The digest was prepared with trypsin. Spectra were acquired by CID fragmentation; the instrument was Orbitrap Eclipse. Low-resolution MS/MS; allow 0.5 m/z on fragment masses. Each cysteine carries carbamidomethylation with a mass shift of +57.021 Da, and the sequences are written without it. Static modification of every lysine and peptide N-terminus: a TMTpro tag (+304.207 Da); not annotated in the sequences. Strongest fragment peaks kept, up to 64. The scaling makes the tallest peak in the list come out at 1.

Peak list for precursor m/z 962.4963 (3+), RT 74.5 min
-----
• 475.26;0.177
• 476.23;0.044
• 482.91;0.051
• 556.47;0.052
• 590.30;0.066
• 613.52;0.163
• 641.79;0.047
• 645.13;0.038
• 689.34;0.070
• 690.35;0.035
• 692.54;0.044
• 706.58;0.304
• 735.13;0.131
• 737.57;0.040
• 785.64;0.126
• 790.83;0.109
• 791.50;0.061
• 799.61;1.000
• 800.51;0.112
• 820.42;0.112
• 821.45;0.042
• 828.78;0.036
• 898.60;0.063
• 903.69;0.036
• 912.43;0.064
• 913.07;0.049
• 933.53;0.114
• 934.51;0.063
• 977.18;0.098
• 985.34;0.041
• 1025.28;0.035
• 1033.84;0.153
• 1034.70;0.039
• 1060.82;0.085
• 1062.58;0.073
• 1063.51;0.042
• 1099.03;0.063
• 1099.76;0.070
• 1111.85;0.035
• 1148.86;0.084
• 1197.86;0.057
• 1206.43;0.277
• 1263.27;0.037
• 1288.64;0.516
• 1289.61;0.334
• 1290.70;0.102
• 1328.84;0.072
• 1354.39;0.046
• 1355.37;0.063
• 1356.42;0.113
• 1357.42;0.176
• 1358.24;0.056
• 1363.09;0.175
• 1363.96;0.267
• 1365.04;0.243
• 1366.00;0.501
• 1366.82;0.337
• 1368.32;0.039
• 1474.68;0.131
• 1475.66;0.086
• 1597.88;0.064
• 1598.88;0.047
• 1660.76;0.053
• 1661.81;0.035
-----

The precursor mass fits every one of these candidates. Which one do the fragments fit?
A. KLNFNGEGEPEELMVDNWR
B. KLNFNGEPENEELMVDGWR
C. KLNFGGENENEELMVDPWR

Option A.

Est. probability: 0.99
Ion assignments:
475.26	y3
590.30	y4
689.34	y5
820.42	y6
933.53	y7
1062.58	y8
1288.64	y10
645.13	y10(2+)
1474.68	y12
1660.76	y14
737.57	b1
482.91	b3(2+)
1111.85	b4
556.47	b4(2+)
613.52	b5(2+)
706.58	b7(2+)
735.13	b8(2+)
1597.88	b9
799.61	b9(2+)
912.43	b11(2+)
977.18	b12(2+)
1033.84	b13(2+)
1099.03	b14(2+)
1148.86	b15(2+)
1206.43	b16(2+)
1263.27	b17(2+)
1356.42	b18(2+)
903.69	b11-H2O(2+)
476.23	y3 iso1
690.35	y5 iso1
821.45	y6 iso1
934.51	y7 iso1
1063.51	y8 iso1
1289.61	y10 iso1
1475.66	y12 iso1
1598.88	b9 iso1
1661.81	y14 iso1